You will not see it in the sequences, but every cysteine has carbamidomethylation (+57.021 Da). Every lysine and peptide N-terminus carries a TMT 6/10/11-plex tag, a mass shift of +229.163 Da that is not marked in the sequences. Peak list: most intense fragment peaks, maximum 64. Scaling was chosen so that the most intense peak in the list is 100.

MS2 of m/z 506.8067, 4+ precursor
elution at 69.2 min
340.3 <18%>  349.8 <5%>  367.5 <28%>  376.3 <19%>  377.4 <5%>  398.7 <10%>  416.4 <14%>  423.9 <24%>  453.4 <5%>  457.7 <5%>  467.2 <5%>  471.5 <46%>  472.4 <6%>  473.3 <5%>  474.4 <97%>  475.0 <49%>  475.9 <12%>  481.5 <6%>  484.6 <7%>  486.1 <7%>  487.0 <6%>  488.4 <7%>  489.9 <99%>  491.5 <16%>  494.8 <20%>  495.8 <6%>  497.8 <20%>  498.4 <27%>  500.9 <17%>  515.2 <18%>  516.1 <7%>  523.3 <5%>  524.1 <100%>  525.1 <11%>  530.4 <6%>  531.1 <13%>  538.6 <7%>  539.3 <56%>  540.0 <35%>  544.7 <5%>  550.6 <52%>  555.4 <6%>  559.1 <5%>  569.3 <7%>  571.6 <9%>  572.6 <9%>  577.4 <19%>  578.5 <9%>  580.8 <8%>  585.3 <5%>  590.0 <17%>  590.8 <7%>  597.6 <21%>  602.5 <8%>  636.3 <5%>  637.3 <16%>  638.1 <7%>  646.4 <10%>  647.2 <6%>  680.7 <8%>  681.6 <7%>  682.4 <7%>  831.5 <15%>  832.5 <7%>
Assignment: TAAENDFVTLKK (very strong)
PTMs: only the fixed ones | Mass error: +2.7 ppm | Matched intensity: 47% | Protein: Keratin, type II cytoskeletal 2 epidermal (KRT2, P35908) | Protein positions: 276-287 | Taxon: Homo sapiens | Order not fixed by the main ion series: T1-E4, N5-D6
Matched peaks:
367.5  y2²⁺
376.3  y1
377.4  y1 M+1
416.4  b6²⁺
423.9  y3²⁺
474.4  y4²⁺
489.9  b7²⁺
524.1  y5²⁺
539.3  b8²⁺
590.0  b9²⁺
597.6  y6²⁺
602.5  b4
637.3  b10-H2O²⁺
831.5  b6
832.5  b6 M+1

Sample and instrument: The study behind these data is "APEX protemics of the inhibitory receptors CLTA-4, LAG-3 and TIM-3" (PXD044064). The sample was obtained from Mus musculus. Experimental condition: strain: CL4 TCR transgenic BALB/c; material: CD8+ cytotoxic T cells; medium: IL-2 medium; extract: streptavidin pull-down of APEX2 biotinylated proteins. The enzyme used for digestion was trypsin. For these measurements the instrument was Orbitrap Fusion and fragmentation was done by CID. Fragments were measured at unit resolution, so match them within 0.5 m/z.